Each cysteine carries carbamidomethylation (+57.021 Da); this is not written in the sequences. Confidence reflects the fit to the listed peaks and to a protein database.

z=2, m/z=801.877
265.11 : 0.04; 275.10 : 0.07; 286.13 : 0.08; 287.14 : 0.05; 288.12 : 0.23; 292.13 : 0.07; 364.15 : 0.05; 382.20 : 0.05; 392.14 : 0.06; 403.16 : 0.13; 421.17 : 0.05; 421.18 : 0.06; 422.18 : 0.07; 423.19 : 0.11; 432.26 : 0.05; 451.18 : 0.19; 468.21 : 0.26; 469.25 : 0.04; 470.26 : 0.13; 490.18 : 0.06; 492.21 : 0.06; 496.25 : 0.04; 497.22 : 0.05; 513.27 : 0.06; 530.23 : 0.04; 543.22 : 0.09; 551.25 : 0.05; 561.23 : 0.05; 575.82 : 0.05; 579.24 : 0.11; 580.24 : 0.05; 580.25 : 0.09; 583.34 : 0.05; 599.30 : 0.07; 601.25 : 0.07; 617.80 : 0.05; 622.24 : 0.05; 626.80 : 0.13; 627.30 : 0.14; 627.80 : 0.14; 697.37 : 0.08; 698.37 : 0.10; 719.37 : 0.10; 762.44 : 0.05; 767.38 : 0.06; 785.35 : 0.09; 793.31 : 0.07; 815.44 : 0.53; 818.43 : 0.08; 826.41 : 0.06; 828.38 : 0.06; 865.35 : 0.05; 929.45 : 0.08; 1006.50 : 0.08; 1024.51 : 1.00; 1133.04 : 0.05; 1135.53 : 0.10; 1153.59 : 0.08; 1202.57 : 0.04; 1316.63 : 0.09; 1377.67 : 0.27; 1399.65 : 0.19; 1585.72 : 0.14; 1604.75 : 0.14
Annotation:
| m/z | ion |
|---|---|
| 469.25 | y3 +FFR |
| 697.37 | y5 +DL |
| 826.41 | y6 +E |
| 1024.51 | y8 +PT |
| 288.12 | b3 +SAE |
| 451.18 | b4 +Y |
| 579.24 | b5 +Q |
| 1006.50 | y8-H2O |
| 1135.53 | y9-NH3 |
| 561.23 | b5-H2O |
| 423.19 | a4 |
| 551.25 | a5 |
| 364.15 | internal-AEY |
| 403.16 | internal-EYQ-H2O |
| 421.17 | internal-EYQ |
| 492.21 | internal-AEYQ |
Candidate: SAEYQPTEDLFFR 99%
Modified residues: none | Formula: C73H103N17O24 | Monoisotopic mass: 1601.7362 Da | Backbone bonds with an ion: 6 of 12 | Species: Caulobacter vibrioides | Neutral mass: 1601.739 Da | Peptide ends: one end was not made by the enzyme

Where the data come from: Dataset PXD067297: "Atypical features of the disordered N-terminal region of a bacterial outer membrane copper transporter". The sample under study is from Caulobacter vibrioides NA1000. Experimental condition: strain: NA1000; medium: PYE. Digest: trypsin. The spectra were recorded on timsTOF Pro.